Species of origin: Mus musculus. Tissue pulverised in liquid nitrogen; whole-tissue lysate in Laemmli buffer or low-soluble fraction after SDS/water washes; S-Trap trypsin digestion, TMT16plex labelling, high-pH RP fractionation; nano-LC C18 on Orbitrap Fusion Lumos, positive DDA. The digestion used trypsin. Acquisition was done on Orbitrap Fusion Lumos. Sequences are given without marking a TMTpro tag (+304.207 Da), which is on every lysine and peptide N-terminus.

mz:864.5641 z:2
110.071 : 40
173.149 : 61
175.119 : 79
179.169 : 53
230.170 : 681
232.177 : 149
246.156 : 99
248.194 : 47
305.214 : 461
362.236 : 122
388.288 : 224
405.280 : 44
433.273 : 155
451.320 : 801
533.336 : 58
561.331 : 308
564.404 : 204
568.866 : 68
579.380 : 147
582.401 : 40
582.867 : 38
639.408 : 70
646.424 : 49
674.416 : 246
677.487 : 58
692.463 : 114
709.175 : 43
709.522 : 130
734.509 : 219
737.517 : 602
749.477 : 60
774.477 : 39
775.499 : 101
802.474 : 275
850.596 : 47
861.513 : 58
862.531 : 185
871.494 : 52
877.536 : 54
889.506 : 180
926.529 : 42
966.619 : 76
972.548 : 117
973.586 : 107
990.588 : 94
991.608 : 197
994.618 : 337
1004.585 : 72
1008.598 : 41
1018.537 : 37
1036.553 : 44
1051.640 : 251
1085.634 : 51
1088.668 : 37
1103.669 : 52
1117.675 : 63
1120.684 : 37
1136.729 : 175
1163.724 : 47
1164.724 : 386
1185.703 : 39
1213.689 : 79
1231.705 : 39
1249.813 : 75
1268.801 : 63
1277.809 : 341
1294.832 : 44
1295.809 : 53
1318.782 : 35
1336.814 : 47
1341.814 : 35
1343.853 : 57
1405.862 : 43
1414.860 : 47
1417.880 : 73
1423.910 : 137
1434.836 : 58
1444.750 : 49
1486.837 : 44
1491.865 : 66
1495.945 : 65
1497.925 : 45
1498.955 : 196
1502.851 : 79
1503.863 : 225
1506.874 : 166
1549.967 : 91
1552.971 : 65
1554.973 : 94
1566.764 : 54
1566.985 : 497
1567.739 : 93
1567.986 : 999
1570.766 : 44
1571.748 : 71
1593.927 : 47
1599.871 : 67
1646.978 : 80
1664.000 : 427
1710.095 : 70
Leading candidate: KQEGLLK
ID confidence: more likely than not, 80%
Lower-ranked matches: other [less likely, 20%]
Fragment annotation:
* 451.32 = y1
* 564.40 = y2
* 677.49 = y3
* 734.51 = y4
* 991.61 = y6
* 737.52 = b1
* 994.62 = b3
* 1051.64 = b4
* 1164.72 = b5
* 582.87 = b5++
* 1277.81 = b6
* 639.41 = b6++
* 709.52 = a1
* 966.62 = a3
* 1136.73 = a5
* 1249.81 = a6
* 305.21 = intact tag